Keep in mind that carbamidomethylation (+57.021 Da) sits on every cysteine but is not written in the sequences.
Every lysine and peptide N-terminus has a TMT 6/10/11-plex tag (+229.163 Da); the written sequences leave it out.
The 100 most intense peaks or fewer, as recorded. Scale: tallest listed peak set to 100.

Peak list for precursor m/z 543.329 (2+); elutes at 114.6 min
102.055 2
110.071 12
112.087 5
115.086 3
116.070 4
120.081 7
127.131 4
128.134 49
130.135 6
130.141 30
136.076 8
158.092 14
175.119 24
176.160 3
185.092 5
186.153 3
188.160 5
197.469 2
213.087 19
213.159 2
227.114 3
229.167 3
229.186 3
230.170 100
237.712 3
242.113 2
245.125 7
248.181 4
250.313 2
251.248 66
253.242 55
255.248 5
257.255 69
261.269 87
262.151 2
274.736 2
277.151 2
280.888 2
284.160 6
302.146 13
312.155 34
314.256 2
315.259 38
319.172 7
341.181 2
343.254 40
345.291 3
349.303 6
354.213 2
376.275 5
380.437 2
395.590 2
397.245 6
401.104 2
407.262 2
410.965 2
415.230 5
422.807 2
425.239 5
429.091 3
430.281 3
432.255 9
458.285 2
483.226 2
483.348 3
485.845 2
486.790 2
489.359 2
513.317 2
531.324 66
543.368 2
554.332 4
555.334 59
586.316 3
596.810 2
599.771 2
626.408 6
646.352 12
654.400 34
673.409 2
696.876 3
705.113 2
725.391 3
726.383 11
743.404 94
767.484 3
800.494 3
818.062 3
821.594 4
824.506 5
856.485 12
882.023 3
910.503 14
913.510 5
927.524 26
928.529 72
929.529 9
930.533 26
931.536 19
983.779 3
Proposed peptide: LPDVIGSR 99%
Mods: only the fixed ones; Cleavages seen: 7 of 7; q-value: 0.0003; Species: Mytilus galloprovincialis; Precursor neutral mass: 1084.643 Da
Ions assigned: 112.087 = immonium R-NH3; 127.131 = reporter ion; 128.134 = reporter ion; 130.135 = reporter ion; 130.141 = reporter ion; 158.092 = y1-NH3; 175.119 = y1; 230.170 = intact tag; 245.125 = y2-NH3; 262.151 = y2; 302.146 = y3-NH3; 312.155 = PDV internal; 315.259 = a1; 319.172 = y3; 343.254 = b1; 415.230 = y4-NH3; 425.239 = PDVI internal; 432.255 = y4; 513.317 = y5-H2O; 531.324 = y5; 555.334 = b3; 626.408 = a4; 646.352 = y6; 654.400 = b4; 725.391 = y7-H2O; 726.383 = y7-NH3; 743.404 = y7; 767.484 = b5; 824.506 = b6

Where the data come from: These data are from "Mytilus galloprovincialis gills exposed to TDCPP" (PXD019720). The sample analysed here came from Mytilus galloprovincialis. Sample conditions: run type: fraction series; material: gills; mixed conditions: control, solvent control (acetone) and TDCPP 10 µg/L at 7 and 28 days; extract: high pH reversed-phase peptide fraction; fraction: fraction 5. Protease: trypsin. Instrument: LTQ Orbitrap Elite.